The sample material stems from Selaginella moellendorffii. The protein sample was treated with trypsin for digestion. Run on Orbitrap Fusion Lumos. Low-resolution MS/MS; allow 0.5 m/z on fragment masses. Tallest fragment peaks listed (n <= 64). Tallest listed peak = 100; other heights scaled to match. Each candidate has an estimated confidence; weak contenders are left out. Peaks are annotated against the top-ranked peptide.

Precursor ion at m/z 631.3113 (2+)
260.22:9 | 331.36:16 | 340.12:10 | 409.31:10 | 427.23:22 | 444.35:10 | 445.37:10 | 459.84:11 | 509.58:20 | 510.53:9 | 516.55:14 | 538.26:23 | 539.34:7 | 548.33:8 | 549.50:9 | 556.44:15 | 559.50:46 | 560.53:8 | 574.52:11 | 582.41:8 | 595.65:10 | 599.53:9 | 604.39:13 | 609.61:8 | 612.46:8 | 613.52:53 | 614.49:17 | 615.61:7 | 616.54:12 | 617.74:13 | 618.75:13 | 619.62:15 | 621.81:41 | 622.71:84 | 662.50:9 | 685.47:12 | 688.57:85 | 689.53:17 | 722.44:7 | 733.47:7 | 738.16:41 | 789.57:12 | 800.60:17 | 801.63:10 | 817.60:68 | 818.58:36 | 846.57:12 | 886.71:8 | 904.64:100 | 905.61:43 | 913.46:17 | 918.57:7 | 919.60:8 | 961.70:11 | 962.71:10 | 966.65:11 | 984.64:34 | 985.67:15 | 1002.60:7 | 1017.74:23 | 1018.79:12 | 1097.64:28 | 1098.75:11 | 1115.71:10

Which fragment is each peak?
260.22 [y2] | 331.36 [y3] | 445.37 [b4] | 509.58 [y9 2+] | 556.44 [b5-H2O] | 559.50 [y5] | 560.53 [y5 isotope] | 574.52 [b5] | 622.71 [p-H2O 2+] | 685.47 [b6-H2O] | 688.57 [y6] | 689.53 [y6 isotope] | 817.60 [y7] | 818.58 [y7 isotope] | 904.64 [y8] | 905.61 [y8 isotope] | 913.46 [b8-H2O] | 984.64 [b9-H2O] | 985.67 [b9-H2O isotope] | 1002.60 [b9] | 1017.74 [y9] | 1018.79 [y9 isotope] | 1097.64 [b10-H2O] | 1098.75 [b10-H2O isotope] | 1115.71 [b10]

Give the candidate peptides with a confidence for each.
EDLSEEDLALK, probability 0.99

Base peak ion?
m/z 904.64 represents y8, namely the last 8 residues (SEEDLALK), charge 1+.